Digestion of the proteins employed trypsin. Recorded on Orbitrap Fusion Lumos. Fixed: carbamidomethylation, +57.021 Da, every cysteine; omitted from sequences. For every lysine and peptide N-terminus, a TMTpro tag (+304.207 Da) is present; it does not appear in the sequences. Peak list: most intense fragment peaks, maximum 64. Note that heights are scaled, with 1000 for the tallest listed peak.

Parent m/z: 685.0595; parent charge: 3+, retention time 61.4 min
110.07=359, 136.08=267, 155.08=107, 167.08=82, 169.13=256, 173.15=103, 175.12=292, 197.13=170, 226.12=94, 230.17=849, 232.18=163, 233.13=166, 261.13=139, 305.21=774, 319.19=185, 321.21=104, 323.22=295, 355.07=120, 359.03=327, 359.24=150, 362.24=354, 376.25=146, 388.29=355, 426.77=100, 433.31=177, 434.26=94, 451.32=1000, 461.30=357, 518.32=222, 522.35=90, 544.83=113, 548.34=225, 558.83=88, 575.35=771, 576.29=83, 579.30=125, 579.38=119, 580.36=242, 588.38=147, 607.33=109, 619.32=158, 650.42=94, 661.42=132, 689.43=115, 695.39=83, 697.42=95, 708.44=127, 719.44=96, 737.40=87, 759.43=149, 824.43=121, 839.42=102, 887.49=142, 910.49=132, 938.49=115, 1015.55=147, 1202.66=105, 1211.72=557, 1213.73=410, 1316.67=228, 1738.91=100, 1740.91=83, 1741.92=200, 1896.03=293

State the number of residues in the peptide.
9 residues in total.

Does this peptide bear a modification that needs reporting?
Yes, list deamidation on N7.

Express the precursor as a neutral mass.
2052.157 Da, obtained as 3 × (m/z − 1.00728).

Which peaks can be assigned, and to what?
136.08 imm Y, 305.21 cleaved tag, 426.77 b2++, 433.31 y1-H2O, 451.32 y1, 558.83 b4++, 580.36 y2, 695.39 y3, 737.40 b7++, 824.43 y4, 1211.72 b5-H2O

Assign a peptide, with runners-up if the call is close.
KDTYLEN(deam)EK
Probability: 99%

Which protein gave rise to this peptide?
Dolichyl-diphosphooligosaccharide--protein glycosyltransferase subunit 1 (Rpn1, Q91YQ5), residues 580 to 588.

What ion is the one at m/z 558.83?
Ion: b4++. m/z: 558.83. Corresponds to the first 4 residues (KDTY), charge 2+.